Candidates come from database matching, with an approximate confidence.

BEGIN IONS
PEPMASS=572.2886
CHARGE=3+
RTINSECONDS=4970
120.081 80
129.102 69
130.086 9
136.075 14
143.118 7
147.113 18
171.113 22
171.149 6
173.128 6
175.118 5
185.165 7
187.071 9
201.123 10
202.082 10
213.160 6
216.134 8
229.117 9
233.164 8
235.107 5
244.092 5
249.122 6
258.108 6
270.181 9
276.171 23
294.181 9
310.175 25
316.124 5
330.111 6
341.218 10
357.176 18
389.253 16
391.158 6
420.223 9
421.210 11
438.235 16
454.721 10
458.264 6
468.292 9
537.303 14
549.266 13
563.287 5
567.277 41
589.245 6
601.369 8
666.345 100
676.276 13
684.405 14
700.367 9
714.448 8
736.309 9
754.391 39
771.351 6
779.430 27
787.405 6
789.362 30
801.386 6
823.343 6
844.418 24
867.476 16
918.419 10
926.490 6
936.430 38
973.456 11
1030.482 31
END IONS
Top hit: ISKESEDFIVEQYK (99%)
Calculated monoisotopic mass: 1713.8461 Da
Intensity explained: 60%
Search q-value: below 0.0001
Precursor neutral mass: 1713.844 Da
Order not shown by the fragments: K3-E4, S5-D7
Explained peaks: 666.345 y5; 120.081 imm F; 129.102 y1-H2O; 567.277 y4; 936.430 b8; 789.362 b7; 779.430 y6; 310.175 y2; 357.176 internal-VEQ; 147.113 y1; 438.235 y3; 136.075 imm Y; 549.266 y4-H2O; 421.210 y3-NH3; 201.123 b2; 918.419 b8-H2O; 130.086 y1-NH3; 420.223 y3-H2O; 229.117 internal-VE; 216.134 internal-SK; 185.165 internal-IV-CO; 801.386 y13^2+; 173.128 a2; 258.108 internal-EQ; 458.264 b4; 213.160 internal-IV; 926.490 y7; 771.351 b7-H2O

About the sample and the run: Species listed for the study: Homo sapiens and Mus musculus. The proteins were cleaved with trypsin. Source instrument: Q Exactive.